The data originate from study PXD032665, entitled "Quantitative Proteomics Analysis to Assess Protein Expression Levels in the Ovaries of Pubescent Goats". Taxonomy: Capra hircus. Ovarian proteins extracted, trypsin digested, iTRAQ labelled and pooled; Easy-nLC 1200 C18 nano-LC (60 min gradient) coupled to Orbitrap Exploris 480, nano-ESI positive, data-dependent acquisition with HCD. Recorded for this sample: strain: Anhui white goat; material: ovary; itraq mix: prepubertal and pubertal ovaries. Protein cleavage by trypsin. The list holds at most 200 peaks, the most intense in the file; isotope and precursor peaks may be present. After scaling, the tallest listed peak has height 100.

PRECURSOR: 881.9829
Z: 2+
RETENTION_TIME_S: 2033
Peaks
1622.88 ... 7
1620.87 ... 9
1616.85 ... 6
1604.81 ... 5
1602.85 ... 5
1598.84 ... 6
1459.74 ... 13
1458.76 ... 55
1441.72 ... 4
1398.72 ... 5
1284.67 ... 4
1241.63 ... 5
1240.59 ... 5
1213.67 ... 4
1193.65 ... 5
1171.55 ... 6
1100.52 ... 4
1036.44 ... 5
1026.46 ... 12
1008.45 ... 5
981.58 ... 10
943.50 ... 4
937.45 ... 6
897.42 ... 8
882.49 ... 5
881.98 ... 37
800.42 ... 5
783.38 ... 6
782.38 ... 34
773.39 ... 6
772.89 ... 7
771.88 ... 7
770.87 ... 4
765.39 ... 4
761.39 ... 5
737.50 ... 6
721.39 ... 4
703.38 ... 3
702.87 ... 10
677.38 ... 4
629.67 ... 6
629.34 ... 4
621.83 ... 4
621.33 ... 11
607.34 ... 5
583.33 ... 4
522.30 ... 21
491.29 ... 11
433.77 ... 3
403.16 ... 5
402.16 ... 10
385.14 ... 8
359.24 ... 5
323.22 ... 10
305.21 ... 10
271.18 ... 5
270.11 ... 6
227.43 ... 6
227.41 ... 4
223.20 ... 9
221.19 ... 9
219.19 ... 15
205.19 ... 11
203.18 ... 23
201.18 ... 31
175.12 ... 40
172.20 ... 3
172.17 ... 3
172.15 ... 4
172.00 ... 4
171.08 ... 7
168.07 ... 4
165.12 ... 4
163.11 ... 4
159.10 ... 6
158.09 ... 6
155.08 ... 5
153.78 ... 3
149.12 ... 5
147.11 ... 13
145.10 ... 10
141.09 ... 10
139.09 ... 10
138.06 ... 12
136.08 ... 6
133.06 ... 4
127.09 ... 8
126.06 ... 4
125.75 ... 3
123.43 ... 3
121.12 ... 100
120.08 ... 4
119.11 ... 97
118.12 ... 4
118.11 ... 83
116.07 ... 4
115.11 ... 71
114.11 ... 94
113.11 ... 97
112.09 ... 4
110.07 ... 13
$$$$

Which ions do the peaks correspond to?
y1 at 175.12 | y3 at 359.24 | y4 at 522.30 | y6 at 782.38 | y7 at 897.42 | y8 at 1026.46 | b3 at 981.58 | b5 2+ at 621.33 | b6 2+ at 702.87 | y1-NH3 at 158.09 | y2-NH3 at 271.18 | y8-H2O at 1008.45 | prec 2+ at 881.98 | R-NH3 immonium at 112.09 | Y immonium at 136.08 | reporter ion at 113.11 | reporter ion at 114.11 | reporter ion at 115.11 | reporter ion at 118.11 | reporter ion at 118.12 | reporter ion at 119.11 | reporter ion at 121.12 | y6 isotope at 783.38 | prec 2+ isotope at 882.49

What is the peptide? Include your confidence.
{"(itraq8)-K(itraq8)EDMEYALR": 0.99}

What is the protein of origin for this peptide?
RRM domain-containing protein (A0A8C2XWB4), residues 155 to 163 (other genes whose proteins hold it: 1).

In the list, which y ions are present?
y1, y3, y4, y6, y7 and y8.